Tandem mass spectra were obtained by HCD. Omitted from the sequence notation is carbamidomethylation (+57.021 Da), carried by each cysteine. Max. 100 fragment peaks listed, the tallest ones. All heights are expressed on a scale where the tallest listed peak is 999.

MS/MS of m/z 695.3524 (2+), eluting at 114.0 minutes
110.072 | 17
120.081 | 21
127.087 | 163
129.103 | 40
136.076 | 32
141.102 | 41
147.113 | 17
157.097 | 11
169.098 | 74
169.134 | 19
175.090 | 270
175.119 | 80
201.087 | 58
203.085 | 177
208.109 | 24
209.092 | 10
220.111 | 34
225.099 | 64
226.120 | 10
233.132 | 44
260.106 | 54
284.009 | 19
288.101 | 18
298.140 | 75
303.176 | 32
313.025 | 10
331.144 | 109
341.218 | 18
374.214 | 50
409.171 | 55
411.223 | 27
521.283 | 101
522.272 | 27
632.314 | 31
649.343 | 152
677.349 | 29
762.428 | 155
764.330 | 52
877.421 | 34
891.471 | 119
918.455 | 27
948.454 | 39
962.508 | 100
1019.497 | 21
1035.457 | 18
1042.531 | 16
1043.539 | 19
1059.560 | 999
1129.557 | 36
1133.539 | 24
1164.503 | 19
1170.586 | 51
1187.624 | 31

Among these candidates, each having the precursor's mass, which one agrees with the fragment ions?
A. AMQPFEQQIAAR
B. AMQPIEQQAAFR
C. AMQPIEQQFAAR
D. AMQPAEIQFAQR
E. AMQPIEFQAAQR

AMQPAEIQFAQR, option D. Ion types: b and y; matched: 6 for A, 6 for B, 6 for C, 12 for D and 8 for E.

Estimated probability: 0.99
Peak labels: 120.081 is imm F; 141.102 is internal PA-CO; 169.098 is internal PA; 175.090 is a2; 175.119 is y1; 201.087 is internal AE; 203.085 is b2; 226.120 is internal QP; 260.106 is internal MQ; 298.140 is internal PAE; 303.176 is y2; 331.144 is b3; 374.214 is y3; 411.223 is internal PAEI; 521.283 is y4; 632.314 is y5-NH3; 649.343 is y5; 762.428 is y6; 891.471 is y7; 962.508 is y8; 1042.531 is y9-NH3; 1043.539 is y9-NH3 isotope; 1059.560 is y9; 1170.586 is y10-NH3; 1187.624 is y10